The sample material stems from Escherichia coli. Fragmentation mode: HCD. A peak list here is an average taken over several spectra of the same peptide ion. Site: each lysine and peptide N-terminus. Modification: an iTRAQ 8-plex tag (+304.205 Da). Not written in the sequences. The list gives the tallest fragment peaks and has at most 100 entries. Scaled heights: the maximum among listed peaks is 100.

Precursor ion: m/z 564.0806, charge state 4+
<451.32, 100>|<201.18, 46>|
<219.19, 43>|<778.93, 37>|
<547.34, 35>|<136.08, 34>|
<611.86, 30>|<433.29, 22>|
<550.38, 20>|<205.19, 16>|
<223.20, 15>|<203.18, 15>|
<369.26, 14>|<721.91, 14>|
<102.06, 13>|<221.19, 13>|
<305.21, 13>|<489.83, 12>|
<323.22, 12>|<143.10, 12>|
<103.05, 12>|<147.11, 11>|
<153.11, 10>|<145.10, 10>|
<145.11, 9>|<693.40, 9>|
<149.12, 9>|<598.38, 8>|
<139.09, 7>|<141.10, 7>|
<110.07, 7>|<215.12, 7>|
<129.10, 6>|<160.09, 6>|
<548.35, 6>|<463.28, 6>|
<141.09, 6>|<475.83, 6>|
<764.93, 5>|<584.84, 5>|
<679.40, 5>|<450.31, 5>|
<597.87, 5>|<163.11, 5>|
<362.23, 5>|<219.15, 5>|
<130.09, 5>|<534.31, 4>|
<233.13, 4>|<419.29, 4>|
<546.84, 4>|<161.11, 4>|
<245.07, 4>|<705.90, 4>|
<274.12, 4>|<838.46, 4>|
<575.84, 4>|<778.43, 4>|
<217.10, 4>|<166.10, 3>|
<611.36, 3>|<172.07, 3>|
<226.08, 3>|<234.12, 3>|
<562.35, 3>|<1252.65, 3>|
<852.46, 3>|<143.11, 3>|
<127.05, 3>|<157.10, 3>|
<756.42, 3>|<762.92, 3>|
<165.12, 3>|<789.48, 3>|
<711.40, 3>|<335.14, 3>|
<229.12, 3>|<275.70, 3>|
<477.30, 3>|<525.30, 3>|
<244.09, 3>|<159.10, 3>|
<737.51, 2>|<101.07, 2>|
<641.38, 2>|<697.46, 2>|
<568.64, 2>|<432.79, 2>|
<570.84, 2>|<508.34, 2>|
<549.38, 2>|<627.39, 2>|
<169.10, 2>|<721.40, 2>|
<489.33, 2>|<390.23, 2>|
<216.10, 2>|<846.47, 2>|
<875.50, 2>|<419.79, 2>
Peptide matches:
1. KQIDEYGNFVK [0.99]
Modified residues: only the fixed ones | Theoretical neutral mass: 2252.2933 Da | Backbone bonds with an ion: 10 of 10 | Protein: Aspartate--tRNA ligase (aspS, P21889) | Protein positions: 332-342
Annotation: [(101.07, "imm(Q)"), (102.06, "imm(E)"), (136.08, "imm(Y)"), (275.70, "y2^2"), (305.21, "cleaved tag"), (335.14, "internal YGN"), (369.26, "b1^2"), (433.29, "b2^2"), (451.32, "y1"), (489.83, "b3^2"), (547.34, "b4^2"), (550.38, "y2"), (611.86, "b5^2"), (693.40, "b6^2"), (697.46, "y3"), (721.91, "b7^2"), (737.51, "b1"), (778.93, "b8^2"), (852.46, "b9^2")]